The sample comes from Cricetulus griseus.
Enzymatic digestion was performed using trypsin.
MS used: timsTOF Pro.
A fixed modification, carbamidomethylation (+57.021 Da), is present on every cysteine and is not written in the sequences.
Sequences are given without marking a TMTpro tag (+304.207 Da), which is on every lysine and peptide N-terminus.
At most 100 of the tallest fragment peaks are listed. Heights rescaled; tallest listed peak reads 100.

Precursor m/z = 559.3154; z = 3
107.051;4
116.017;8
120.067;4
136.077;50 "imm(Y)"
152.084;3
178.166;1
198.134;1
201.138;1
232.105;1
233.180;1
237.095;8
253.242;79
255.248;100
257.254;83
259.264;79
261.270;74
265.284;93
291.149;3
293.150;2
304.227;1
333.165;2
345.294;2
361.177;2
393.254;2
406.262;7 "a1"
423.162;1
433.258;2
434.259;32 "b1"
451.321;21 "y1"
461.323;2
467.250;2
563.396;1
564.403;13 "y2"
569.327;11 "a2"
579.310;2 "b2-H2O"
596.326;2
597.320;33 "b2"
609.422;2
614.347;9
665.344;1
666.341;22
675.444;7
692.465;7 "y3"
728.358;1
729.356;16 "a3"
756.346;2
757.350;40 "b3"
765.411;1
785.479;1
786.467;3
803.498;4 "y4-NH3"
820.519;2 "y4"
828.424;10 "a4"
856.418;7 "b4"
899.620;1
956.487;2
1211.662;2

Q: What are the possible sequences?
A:
- EYCVQQLK [99%]

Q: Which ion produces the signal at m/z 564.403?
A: Identity of m/z 564.403: y2 - the last 2 residues (LK), charge 1+.

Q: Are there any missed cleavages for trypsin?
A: No.